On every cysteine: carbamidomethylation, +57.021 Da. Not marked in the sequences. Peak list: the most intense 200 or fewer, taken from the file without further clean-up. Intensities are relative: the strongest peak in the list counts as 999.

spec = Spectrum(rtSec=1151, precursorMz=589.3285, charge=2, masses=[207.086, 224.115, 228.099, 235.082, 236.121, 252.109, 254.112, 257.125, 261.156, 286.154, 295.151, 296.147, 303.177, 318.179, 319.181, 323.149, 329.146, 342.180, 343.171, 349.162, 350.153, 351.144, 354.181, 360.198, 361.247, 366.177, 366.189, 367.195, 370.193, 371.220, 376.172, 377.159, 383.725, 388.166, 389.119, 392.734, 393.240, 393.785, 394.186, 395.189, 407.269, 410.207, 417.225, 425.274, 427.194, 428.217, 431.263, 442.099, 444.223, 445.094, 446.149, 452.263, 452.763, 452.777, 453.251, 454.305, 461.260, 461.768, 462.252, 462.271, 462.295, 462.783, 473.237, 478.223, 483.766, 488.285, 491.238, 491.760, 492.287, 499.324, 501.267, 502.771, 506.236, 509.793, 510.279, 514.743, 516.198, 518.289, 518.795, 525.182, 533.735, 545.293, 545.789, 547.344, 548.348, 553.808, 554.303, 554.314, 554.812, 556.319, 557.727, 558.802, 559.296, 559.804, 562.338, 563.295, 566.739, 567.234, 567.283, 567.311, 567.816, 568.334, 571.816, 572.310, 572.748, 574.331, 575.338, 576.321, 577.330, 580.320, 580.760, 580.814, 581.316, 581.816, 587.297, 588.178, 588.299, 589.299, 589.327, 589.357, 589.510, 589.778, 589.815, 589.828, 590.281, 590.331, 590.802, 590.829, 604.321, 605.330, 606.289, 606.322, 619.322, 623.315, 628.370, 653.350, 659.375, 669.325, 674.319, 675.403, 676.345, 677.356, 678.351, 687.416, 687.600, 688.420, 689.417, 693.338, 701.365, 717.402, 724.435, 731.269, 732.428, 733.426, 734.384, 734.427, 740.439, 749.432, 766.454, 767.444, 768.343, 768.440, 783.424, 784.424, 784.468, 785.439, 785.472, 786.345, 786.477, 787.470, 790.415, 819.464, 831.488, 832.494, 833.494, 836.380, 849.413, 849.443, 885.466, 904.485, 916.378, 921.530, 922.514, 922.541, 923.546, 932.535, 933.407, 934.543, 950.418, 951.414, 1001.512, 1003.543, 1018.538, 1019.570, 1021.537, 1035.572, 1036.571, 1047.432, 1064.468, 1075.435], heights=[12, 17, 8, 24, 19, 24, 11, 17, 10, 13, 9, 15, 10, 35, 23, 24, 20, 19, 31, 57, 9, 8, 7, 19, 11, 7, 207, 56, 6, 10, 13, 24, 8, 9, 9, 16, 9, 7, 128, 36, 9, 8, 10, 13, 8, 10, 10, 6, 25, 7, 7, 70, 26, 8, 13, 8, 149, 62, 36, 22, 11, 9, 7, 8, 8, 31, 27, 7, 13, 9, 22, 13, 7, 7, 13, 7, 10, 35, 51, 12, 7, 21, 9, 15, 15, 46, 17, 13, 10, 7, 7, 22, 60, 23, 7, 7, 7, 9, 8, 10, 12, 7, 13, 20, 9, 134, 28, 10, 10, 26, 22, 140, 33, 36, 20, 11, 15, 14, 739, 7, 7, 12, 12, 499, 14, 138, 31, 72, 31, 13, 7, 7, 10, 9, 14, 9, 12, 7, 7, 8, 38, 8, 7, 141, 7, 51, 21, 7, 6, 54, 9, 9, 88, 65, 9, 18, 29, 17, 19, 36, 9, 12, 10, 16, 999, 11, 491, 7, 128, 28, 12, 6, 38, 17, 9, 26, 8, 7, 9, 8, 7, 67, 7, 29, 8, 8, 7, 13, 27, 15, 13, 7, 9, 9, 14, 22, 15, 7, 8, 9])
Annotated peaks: 303.177 y2, 360.198 y3, 574.331 y5, 687.416 y6, 784.468 y7, 392.734 y7^2, 921.530 y8, 1035.572 y9, 518.289 y9^2, 553.808 y10^2, 257.125 b3, 394.186 b4, 491.238 b5, 604.321 b6, 717.402 b7, 1003.543 b10, 286.154 y2-NH3, 343.171 y3-NH3, 444.223 y4-NH3, 556.319 y5-H2O, 766.454 y7-H2O, 767.444 y7-NH3, 452.263 y8-H2O^2, 1018.538 y9-NH3, 545.293 y10-NH3^2, 376.172 b4-H2O, 377.159 b4-NH3, 587.297 b6-NH3, 366.189 a4, 580.320 parent-H2O^2, 580.814 parent-NH3^2, 589.327 parent^2, 224.115 internal NH-CO, 252.109 internal NH, 323.149 internal ANH, 349.162 internal NHP, 425.274 internal PLLT, 367.195 a4 13C, 395.189 b4 13C, 452.763 y8-H2O^2 13C, 554.314 y10^2 13C, 554.812 y10^2 13C2, 575.338 y5 13C, 581.316 parent-NH3^2 13C, 581.816 parent-NH3^2 13C2, 588.299 b6-NH3 13C, 688.420 y6 13C, 689.417 y6 13C2, 768.440 y7-NH3 13C, 785.472 y7 13C, 786.477 y7 13C2, 922.541 y8 13C, 923.546 y8 13C2, 1036.571 y9 13C
Possible sequences:
* AANHPLLTGQR, probability 99%
Molecular formula: C50H84N18O15
Monoisotopic mass: 1176.6364 Da
Error: +5.2 ppm
Cleavages seen: 10 of 10
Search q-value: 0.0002
Neutral mass: 1176.642 Da
Specificity: one end was not made by the enzyme
Order not fixed by the main ion series: none

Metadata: Material from Adineta vaga was analysed. Sample details: material: whole animal soluble protein extract. Digested with trypsin. Note that the instrument was timsTOF Pro.